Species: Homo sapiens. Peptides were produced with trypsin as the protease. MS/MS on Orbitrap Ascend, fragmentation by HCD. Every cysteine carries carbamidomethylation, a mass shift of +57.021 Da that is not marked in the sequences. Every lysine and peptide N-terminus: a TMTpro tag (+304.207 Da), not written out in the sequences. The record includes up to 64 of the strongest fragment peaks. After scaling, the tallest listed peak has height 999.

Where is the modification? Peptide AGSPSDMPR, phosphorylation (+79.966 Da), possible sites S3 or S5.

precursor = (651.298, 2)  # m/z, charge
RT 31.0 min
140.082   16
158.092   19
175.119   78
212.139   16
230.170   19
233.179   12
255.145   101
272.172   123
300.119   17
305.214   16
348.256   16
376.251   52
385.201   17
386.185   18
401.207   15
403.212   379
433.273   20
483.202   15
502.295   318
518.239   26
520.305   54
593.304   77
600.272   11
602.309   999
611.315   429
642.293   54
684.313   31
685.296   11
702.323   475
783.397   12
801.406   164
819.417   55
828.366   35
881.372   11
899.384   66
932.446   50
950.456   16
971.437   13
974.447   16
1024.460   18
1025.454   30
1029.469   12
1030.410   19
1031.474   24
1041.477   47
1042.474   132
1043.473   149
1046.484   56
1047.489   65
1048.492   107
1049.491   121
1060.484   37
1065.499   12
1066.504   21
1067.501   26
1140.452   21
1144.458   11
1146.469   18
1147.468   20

The position is S3, as in AGS[Phospho]PSDMPR. The ion evidence from b3 at 600.272 and y6 at 702.323 matches a modified S3 and not a modification on S5.

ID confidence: 0.99
Labelled peaks: 158.092: y1-NH3, 175.119: y1, 255.145: y2-NH3, 272.172: y2, 300.119: internal PSD, 305.214: tag ion, 348.256: a1, 376.251: b1, 385.201: y3-H2O, 386.185: y3-NH3, 403.212: y3, 433.273: b2, 502.295: b3-H3PO4, 518.239: y4, 600.272: b3, 602.309: prec-H3PO4++, 642.293: prec-H2O++, 684.313: y6-H2O, 685.296: y6-NH3, 702.323: y6, 801.406: b6-H3PO4, 828.366: y8-H3PO4, 881.372: b6-H2O, 899.384: b6, 932.446: b7-H3PO4